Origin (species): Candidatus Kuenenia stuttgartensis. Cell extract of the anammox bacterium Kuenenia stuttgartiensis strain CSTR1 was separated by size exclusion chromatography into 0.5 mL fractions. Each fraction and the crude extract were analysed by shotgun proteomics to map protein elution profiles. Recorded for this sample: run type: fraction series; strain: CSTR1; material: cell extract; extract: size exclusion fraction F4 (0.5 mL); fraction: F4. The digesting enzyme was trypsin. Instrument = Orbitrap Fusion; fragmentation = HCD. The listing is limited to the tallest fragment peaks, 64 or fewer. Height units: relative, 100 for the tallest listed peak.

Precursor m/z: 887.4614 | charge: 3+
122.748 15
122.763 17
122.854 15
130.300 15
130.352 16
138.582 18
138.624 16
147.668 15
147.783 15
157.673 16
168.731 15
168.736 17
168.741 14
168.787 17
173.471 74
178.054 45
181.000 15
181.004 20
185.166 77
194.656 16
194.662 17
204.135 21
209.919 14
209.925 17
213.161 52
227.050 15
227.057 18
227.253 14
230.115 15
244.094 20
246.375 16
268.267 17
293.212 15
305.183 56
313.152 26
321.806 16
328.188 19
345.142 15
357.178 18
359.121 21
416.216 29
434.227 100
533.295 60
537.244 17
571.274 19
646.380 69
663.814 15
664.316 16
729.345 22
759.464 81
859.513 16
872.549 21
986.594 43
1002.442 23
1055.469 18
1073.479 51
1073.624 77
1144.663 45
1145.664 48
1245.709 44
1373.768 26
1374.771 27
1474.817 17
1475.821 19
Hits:
#1 VIDQDSATGDALTGATASNIILVETGK, almost certain
Monoisotopic mass: 2659.3552 Da
Precursor error: +2.7 ppm
Matched intensity: 64%
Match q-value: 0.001
Observed mass: 2659.362 Da
Termini: one end was not made by the enzyme
Order not shown by the fragments: V1-I2, Q4-D5, S6-A7, T8-D10, G14-A15, G26-K27
Explained peaks: 204.135 [y2], 305.183 [y3], 434.227 [y4], 533.295 [y5], 646.380 [y6], 759.464 [y7], 872.549 [y8], 986.594 [y9], 1073.624 [y10], 1144.663 [y11], 1245.709 [y12], 1373.768 [y14], 1474.817 [y15], 213.161 [b2], 328.188 [b3], 571.274 [b5], 729.345 [b7], 1002.442 [b10], 1073.479 [b11], 416.216 [y4-H2O], 1055.469 [b11-H2O], 185.166 [a2], 230.115 [internal-ATG], 244.094 [internal-DQ], 345.142 [internal-ATGD], 357.178 [internal-IDQ], 359.121 [internal-DQD], 1145.664 [y11 M+1], 1374.771 [y14 M+1], 1475.821 [y15 M+1]